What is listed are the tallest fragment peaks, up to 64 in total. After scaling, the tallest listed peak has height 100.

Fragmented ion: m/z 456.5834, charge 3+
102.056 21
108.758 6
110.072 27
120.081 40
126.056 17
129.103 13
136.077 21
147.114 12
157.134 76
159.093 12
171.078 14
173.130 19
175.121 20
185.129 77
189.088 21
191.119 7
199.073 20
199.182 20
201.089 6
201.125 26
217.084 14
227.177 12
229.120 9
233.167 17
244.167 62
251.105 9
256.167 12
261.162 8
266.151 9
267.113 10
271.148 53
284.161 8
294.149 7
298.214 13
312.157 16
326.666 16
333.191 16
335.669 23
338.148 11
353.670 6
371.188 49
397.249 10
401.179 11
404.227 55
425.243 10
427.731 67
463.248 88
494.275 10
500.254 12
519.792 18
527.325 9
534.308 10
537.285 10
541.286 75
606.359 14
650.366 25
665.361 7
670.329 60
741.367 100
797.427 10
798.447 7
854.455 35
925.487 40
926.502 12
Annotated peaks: 175.12 [y_1], 333.19 [y_3], 404.23 [y_4], 541.29 [y_5], 271.15 [y_5 2+], 670.33 [y_6], 335.67 [y_6 2+], 741.37 [y_7], 371.19 [y_7 2+], 854.46 [y_8], 427.73 [y_8 2+], 925.49 [y_9], 463.25 [y_9 2+], 519.79 [y_10 2+], 217.08 [b_2], 326.67 [y_6-H2O 2+], 199.07 [b_2-H2O], 312.16 [b_3-H2O], 425.24 [b_4-H2O], 102.06 [a_1], 189.09 [a_2], 157.13 [int(IA-CO)], 173.13 [int(SI-CO)], 185.13 [int(IA)], 199.18 [int(II-CO)], 201.09 [int(AE)], 201.13 [int(SI)], 227.18 [int(II)], 256.17 [int(ALA)], 267.11 [int(EH)], 298.21 [int(IIA)], 338.15 [int(AEH)], 110.07 [imm H]
Hits:
1. ESIIALAEHAASR (near certain)
PTMs: none
Elemental formula: C58H98N18O20
Bonds covered: 10 of 12
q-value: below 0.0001
Protein match: 2-isopropylmalate synthase (LEU4, P06208)
Protein positions: 4-16
Taxon: Saccharomyces cerevisiae
Order taken from the database: E1-S2, A11-S12

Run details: The origin of the sample is Saccharomyces cerevisiae. Sample conditions: material: mitochondria; genotype: fmp40 deletion; method: Orbitrap Exploris 480, DDA positive mode. Proteins were digested with trypsin. Method used for fragmentation: HCD.